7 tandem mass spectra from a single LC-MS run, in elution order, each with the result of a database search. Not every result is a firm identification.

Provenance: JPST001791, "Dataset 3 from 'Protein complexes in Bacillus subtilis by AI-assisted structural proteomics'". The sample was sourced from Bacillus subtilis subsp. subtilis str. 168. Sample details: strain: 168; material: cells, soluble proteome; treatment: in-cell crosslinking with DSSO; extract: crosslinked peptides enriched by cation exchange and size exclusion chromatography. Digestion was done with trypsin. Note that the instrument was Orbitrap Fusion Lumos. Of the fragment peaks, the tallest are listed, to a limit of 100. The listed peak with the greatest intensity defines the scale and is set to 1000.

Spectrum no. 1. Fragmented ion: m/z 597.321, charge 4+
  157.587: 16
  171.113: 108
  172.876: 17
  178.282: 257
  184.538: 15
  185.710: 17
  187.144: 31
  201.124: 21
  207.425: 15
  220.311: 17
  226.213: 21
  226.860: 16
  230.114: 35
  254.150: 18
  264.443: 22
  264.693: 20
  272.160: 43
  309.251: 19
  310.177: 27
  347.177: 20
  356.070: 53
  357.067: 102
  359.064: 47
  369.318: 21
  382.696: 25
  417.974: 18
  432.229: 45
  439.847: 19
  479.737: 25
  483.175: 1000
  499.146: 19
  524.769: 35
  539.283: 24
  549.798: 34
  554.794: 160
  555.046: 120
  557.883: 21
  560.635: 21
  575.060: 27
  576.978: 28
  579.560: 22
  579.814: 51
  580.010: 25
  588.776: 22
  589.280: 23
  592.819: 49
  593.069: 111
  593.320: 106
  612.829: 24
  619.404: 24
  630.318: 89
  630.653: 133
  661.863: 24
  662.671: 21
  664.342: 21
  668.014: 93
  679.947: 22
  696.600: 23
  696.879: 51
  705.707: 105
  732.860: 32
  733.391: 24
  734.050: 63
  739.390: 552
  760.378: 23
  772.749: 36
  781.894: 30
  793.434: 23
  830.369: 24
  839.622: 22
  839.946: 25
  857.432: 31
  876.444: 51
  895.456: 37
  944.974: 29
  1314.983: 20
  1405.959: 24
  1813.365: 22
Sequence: AVTILHHTRPEHVNIETQYK [0.90]
Protein match: Uncharacterized protein YvbH (yvbH, O32245)
Protein's organism: Bacillus subtilis
Observed mass: 2385.255 Da
Peak labels: {"b2": 171.113, "b3-H2O": 254.150, "b3": 272.160, "y2": 310.177, "y6-NH3²⁺": 382.696, "y4": 539.283, "y18⁴⁺": 554.794, "y18⁴⁺ isotope": 555.046, "y19⁴⁺": 579.560, "y19⁴⁺ isotope": 579.814, "precursor-H2O⁴⁺": 592.819, "precursor-NH3⁴⁺": 593.069, "precursor-NH3⁴⁺ isotope": 593.320, "y15³⁺": 630.318, "y15³⁺ isotope": 630.653, "y16³⁺": 668.014, "b12²⁺": 696.879, "y17³⁺": 705.707, "y18³⁺": 739.390, "y14²⁺": 876.444, "y7": 895.456, "y15²⁺": 944.974}

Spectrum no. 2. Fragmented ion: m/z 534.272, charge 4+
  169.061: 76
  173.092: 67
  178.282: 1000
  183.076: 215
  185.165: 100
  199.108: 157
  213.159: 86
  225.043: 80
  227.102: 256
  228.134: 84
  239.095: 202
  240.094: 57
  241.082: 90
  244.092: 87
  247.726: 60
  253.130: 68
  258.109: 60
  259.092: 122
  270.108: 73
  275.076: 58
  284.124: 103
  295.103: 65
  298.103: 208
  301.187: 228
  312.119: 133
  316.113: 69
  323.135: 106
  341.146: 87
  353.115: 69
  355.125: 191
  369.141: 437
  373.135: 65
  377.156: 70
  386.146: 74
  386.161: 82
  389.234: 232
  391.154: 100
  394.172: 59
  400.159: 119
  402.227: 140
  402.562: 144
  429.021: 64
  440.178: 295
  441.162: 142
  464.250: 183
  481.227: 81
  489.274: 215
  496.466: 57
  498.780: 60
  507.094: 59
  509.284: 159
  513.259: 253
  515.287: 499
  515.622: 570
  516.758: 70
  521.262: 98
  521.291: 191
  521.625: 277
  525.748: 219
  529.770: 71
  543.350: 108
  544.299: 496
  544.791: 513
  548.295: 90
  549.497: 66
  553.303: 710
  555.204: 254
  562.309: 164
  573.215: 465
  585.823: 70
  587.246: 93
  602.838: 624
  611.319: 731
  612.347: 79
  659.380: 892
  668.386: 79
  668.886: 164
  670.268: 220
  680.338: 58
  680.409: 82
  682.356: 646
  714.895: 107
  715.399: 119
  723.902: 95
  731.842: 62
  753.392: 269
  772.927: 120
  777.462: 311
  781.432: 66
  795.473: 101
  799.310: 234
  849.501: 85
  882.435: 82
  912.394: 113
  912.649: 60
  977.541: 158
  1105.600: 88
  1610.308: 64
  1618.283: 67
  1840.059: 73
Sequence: EAEENPELVQEAPHTTIVK [0.90]
Protein match: Probable glycine dehydrogenase (decarboxylating) subunit 2 (gcvPB, P54377)
Protein's organism: Bacillus subtilis
Observed mass: 2133.059 Da
Peak labels: {"a2": 173.092, "b2-H2O": 183.076, "b3-H2O": 312.119, "internal ENP-H2O": 323.135, "internal ENP": 341.146, "internal EEN-H2O": 355.125, "internal EEN": 373.135, "y7-H2O²⁺": 389.234, "b4-H2O": 441.162, "y9-H2O²⁺": 489.274, "y14³⁺": 521.291, "y14³⁺ isotope": 521.625, "precursor-H2O⁴⁺": 529.770, "y5-H2O": 543.350, "y10-H2O²⁺": 553.303, "b5-H2O": 555.204, "y10²⁺": 562.309, "b5": 573.215, "y11-H2O²⁺": 602.838, "y12-H2O²⁺": 659.380, "y12²⁺": 668.386, "b6": 670.268, "y6-H2O": 680.409, "y13-H2O²⁺": 723.902, "y14-NH3²⁺": 772.927, "y7-H2O": 777.462, "y14²⁺": 781.432, "y7": 795.473, "b7": 799.310, "b8": 912.394, "y9-H2O": 977.541, "y10-H2O": 1105.600}

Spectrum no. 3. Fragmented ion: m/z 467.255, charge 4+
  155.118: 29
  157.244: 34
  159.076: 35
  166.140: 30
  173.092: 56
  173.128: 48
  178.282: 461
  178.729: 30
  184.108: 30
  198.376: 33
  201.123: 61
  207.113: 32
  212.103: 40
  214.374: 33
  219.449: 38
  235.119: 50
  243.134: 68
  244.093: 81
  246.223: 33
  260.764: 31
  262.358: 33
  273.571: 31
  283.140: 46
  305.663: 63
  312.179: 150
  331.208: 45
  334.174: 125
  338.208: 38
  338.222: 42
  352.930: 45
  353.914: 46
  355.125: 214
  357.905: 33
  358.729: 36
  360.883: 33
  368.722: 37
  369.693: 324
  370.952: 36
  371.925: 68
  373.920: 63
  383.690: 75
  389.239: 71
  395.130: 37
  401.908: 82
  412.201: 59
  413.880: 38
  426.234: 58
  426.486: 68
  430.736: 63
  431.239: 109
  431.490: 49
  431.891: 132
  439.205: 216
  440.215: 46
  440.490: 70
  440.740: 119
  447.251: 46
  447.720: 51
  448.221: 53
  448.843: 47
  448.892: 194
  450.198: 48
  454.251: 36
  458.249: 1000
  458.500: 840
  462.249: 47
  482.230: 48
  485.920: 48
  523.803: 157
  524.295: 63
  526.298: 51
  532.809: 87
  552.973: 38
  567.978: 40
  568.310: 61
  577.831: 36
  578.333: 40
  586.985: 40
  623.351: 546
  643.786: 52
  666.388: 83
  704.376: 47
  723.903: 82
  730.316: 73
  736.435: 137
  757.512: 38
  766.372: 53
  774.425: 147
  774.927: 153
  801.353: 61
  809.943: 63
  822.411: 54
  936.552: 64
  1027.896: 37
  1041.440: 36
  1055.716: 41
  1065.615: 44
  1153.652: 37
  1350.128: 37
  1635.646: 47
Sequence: AGTATDATIQSLLPHLEK [0.90]
Protein match: 6-phosphogluconate dehydrogenase, NADP(+)-dependent, decarboxylating (gndA, P80859)
Protein's organism: Bacillus subtilis
Observed mass: 1864.991 Da
Peak labels: {"b3-H2O": 212.103, "b4-H2O": 283.140, "y5²⁺": 312.179, "y6²⁺": 368.722, "y3": 389.239, "y9-H2O²⁺": 523.803, "y9-NH3²⁺": 524.295, "y4": 526.298, "y9²⁺": 532.809, "y5": 623.351, "y12-H2O²⁺": 666.388, "y13-H2O²⁺": 723.903, "y6": 736.435, "y14-H2O²⁺": 774.425, "y14-H2O²⁺ isotope": 774.927, "y15-H2O²⁺": 809.943, "y8": 936.552}

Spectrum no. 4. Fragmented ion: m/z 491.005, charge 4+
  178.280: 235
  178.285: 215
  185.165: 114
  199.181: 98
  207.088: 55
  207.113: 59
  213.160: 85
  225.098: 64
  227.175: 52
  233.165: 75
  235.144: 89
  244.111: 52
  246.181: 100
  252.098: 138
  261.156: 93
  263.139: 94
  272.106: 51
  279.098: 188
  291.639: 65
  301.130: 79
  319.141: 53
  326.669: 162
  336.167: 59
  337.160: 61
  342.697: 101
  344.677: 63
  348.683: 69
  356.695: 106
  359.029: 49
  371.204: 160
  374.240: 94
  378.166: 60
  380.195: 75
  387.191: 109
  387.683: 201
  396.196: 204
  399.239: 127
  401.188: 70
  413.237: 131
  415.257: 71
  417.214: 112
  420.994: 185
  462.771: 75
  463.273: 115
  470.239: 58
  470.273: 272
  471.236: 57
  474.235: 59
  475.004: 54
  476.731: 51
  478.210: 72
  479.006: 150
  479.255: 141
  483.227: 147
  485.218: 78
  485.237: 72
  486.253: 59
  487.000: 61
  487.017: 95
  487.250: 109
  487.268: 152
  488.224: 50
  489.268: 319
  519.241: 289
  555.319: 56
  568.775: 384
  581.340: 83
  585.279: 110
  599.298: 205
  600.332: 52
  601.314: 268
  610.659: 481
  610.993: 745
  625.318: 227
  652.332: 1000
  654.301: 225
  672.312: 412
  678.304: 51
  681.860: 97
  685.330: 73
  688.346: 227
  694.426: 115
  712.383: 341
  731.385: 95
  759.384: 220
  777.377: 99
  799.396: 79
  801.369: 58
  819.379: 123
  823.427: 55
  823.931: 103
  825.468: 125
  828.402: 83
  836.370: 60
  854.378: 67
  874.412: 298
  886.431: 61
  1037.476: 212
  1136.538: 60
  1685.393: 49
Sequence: MGKGPQIIVYDASMVSHK [0.99]
Protein match: Putative aminopeptidase YsdC (ysdC, P94521)
Protein's organism: Bacillus subtilis
Observed mass: 1959.991 Da
Peak labels: {"b6-NH3²⁺": 291.639, "y6-NH3²⁺": 336.167, "y6²⁺": 344.677, "b7²⁺": 356.695, "y3": 371.204, "internal VYD": 378.166, "y7²⁺": 380.195, "b8²⁺": 413.237, "y11³⁺": 417.214, "b9²⁺": 462.771, "y4": 470.273, "b5": 471.236, "y9²⁺": 519.241, "y10²⁺": 568.775, "b6": 599.298, "y5": 601.314, "y17³⁺": 610.659, "y17³⁺ isotope": 610.993, "y11²⁺": 625.318, "y12²⁺": 681.860, "y6": 688.346, "b7": 712.383, "y7": 759.384, "b8": 825.468, "y8": 874.412, "y9": 1037.476, "y10": 1136.538}

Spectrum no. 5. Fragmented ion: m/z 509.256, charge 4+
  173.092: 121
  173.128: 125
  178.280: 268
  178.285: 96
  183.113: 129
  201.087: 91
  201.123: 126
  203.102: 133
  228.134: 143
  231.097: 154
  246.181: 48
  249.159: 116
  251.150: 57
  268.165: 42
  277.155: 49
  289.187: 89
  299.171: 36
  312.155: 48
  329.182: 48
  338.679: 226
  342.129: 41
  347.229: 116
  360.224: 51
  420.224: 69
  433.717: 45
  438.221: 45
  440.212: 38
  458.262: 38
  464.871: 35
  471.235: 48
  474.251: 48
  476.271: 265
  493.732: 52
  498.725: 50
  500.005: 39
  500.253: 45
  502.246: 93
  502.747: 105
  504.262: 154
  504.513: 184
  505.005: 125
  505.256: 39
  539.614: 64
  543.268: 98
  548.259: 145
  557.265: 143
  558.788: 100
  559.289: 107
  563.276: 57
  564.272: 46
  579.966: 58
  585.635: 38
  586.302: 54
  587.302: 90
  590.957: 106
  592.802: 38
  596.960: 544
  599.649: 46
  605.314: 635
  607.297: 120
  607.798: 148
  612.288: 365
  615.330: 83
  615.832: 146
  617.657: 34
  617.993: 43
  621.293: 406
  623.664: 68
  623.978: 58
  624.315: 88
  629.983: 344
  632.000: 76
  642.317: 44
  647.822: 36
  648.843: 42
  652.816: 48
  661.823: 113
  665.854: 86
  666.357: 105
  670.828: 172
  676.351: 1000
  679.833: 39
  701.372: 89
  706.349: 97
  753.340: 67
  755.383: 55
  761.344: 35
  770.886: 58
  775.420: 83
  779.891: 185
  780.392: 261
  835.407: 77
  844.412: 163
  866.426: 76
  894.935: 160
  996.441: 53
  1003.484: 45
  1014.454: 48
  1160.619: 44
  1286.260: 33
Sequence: GAVTEFDHTLTSVAEETVK [0.90]
Protein match: Methionine--tRNA ligase (metG, P37465)
Protein's organism: Bacillus subtilis
Observed mass: 2032.995 Da
Peak labels: {"b3": 228.134, "y2": 246.181, "b4": 329.182, "y6²⁺": 338.679, "y3": 347.229, "b5-H2O": 440.212, "y4-H2O": 458.262, "y4": 476.271, "y5-H2O": 587.302, "y5": 605.314, "b12-H2O²⁺": 621.293, "y12-H2O²⁺": 648.843, "b13-H2O²⁺": 670.828, "y6": 676.351, "b13²⁺": 679.833, "b14-H2O²⁺": 706.349, "y7": 775.420, "y14-H2O²⁺": 779.891, "y14-H2O²⁺ isotope": 780.392, "y15-H2O²⁺": 844.412}

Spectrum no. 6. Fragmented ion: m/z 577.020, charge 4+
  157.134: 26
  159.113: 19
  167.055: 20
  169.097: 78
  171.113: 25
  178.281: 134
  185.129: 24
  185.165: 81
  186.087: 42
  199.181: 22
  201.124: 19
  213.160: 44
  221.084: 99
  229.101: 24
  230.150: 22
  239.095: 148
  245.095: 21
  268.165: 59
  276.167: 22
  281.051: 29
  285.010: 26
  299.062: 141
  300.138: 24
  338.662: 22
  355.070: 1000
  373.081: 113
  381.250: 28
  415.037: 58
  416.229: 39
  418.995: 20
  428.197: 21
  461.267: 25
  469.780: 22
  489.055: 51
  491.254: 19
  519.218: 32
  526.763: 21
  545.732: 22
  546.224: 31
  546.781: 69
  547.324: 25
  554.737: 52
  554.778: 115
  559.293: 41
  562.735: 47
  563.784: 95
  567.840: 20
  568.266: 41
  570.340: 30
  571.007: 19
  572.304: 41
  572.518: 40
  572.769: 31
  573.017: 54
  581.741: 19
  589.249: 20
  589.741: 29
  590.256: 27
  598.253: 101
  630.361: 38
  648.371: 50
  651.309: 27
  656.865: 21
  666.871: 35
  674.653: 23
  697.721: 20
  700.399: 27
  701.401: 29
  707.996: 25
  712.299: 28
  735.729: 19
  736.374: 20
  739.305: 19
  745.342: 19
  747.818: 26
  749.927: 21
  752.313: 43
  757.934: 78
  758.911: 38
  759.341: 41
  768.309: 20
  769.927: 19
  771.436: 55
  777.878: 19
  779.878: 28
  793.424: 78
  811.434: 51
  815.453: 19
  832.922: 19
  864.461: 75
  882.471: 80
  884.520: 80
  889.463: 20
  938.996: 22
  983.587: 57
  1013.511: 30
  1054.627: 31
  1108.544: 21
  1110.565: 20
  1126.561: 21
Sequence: ANSGHPGMPMGAAPM(ox)AYTLWTK [0.75]; else ANSGHPGMPM(ox)GAAPMAYTLWTK [0.10]; else something else [0.15]
Protein match: Transketolase (tkt, P45694)
Protein's organism: Bacillus subtilis
Observed mass: 2304.051 Da
Peak labels (top candidate): {"b2": 186.087, "y2-H2O": 230.150, "y3-H2O": 416.229, "internal PMGAA": 428.197, "b11²⁺": 519.218, "b12-H2O²⁺": 545.732, "b12-NH3²⁺": 546.224, "y4": 547.324, "b12²⁺": 554.737, "y9-H2O²⁺": 554.778, "y9²⁺": 563.784, "precursor-H2O⁴⁺": 572.518, "precursor-NH3⁴⁺": 572.769, "precursor-NH3⁴⁺ isotope": 573.017, "b13-NH3²⁺": 581.741, "b13²⁺": 590.256, "y5-H2O": 630.361, "y5": 648.371, "b15²⁺": 712.299, "b16-NH3²⁺": 739.305, "y21³⁺": 745.342, "b16²⁺": 747.818, "b8": 752.313, "y6-H2O": 793.424, "y6": 811.434, "y7-H2O": 864.461, "y7": 882.471, "y9-H2O": 1108.544, "y9": 1126.561}

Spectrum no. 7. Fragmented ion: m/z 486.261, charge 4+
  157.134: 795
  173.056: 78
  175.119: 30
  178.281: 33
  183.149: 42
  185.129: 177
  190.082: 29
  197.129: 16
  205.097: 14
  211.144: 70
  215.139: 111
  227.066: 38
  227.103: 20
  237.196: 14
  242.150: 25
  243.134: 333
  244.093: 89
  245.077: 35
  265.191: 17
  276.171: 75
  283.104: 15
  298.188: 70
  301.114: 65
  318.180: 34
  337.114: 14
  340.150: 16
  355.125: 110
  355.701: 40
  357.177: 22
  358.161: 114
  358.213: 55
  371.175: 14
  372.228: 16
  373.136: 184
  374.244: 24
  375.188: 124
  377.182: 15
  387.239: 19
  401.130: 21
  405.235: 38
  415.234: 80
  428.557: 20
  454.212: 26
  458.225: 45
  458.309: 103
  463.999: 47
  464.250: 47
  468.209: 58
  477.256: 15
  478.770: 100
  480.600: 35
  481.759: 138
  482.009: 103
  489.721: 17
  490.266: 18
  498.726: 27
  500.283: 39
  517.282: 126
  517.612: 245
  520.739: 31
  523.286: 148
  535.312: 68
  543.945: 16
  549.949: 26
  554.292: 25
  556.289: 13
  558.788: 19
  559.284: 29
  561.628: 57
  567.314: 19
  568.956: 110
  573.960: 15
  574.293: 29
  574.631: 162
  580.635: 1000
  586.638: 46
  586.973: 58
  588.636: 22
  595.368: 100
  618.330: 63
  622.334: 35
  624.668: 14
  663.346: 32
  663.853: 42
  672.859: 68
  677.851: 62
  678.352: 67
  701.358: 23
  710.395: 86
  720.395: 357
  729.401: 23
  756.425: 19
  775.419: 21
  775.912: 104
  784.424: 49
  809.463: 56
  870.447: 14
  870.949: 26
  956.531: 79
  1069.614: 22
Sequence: AIGDQLTC[+71.0371]IFVDHGLLR [0.90]
Protein match: GMP synthase [glutamine-hydrolyzing] (guaA, P29727)
Protein's organism: Bacillus subtilis
Observed mass: 1941.015 Da
Peak labels: {"a2": 157.134, "y1": 175.119, "b2": 185.129, "b3": 242.150, "y5²⁺": 298.188, "internal GDQ": 301.114, "y6²⁺": 355.701, "b4": 357.177, "y7²⁺": 405.235, "internal DQLT": 458.225, "y4": 458.309, "b5-NH3": 468.209, "y8²⁺": 478.770, "precursor-H2O⁴⁺": 481.759, "precursor-NH3⁴⁺": 482.009, "y9²⁺": 535.312, "y15³⁺": 586.638, "y15³⁺ isotope": 586.973, "y5": 595.368, "y10²⁺": 622.334, "y11-H2O²⁺": 663.853, "y11²⁺": 672.859, "y6": 710.395, "y12-H2O²⁺": 720.395, "y12²⁺": 729.401, "y13-H2O²⁺": 784.424, "y7": 809.463, "y15-H2O²⁺": 870.447, "y15-H2O²⁺ isotope": 870.949, "y8": 956.531, "y9": 1069.614}